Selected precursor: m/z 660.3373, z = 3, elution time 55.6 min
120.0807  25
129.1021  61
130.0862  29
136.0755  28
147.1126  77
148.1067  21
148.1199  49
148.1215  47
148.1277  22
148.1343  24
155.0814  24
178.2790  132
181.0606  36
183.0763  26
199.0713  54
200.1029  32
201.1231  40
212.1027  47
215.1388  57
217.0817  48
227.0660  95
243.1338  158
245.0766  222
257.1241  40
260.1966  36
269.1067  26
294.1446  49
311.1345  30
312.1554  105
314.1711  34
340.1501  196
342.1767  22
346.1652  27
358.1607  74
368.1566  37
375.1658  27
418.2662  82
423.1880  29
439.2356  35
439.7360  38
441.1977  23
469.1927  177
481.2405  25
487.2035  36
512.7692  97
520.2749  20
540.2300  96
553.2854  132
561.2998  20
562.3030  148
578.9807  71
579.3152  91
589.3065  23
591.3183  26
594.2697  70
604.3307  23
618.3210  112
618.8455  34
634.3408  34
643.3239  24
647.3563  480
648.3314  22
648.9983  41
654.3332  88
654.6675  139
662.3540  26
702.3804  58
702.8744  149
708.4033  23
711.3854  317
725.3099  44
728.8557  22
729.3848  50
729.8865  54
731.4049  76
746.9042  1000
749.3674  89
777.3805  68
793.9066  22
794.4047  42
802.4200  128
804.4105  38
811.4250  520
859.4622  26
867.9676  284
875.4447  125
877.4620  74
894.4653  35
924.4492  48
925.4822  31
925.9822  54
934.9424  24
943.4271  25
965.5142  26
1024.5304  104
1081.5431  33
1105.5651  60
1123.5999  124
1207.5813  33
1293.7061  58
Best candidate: EDLEAQGIVFKDTDSALK - confident, 99%
Modified residues: none; Intensity explained: 72%; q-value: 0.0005; Taxon: Bacillus subtilis; Neutral mass: 1977.990 Da
Peak identities:
* 746.9042 = y14^2
* 811.4250 = y15^2
* 647.3563 = y12^2
* 711.3854 = y13^2
* 867.9676 = y16^2
* 245.0766 = b2
* 340.1501 = b3-18
* 469.1927 = b4-18
* 243.1338 = LE internal
* 702.8744 = y13-17^2
* 562.3030 = y10^2
* 654.6675 = p-17^3
* 802.4200 = y15-18^2
* 1123.5999 = y10
* 1024.5304 = y9
* 512.7692 = y9^2
* 540.2300 = b5-18
* 227.0660 = b2-18
* 579.3152 = y16^3 M+1
* 749.3674 = y7
* 654.3332 = p-18^3
* 418.2662 = y4
* 147.1126 = y1
* 877.4620 = y8
* 358.1607 = b3
* 578.9807 = y16^3
* 129.1021 = y1-18
* 702.3804 = y13-18^2
* 1293.7061 = y12
* 215.1388 = LE-28 internal
* 925.9822 = y17^2 M+1
* 217.0817 = a2
* 725.3099 = b7-18
* 257.1241 = AQG internal
* 201.1231 = y4-17^2
* 439.7360 = y8^2 M+1
* 487.2035 = b4
* 260.1966 = y2
* 439.2356 = y8^2
* 314.1711 = LEA internal
* 618.8455 = y11^2
* 634.3408 = y6
* 200.1029 = AQ internal
* 925.4822 = y17^2
* 130.0862 = y1-17
* 120.0807 = immonium F
Probably mixed in: HMPVEPIAPNYIGEVASR, charge 3, m/z 660.67; its peaks: b2 269.1067, y5 561.2998, b5 594.2697, y6 618.3210, y7 731.4049, b7 804.4105, b8 875.4447, y8 894.4653, y10 1105.5651

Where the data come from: The biological material was derived from Bacillus subtilis subsp. subtilis str. 168. Sample details: strain: 168; material: cells, soluble proteome; treatment: in-cell crosslinking with DSSO; extract: crosslinked peptides enriched by cation exchange and size exclusion chromatography. Protein cleavage by trypsin. Spectra were acquired on Orbitrap Fusion Lumos.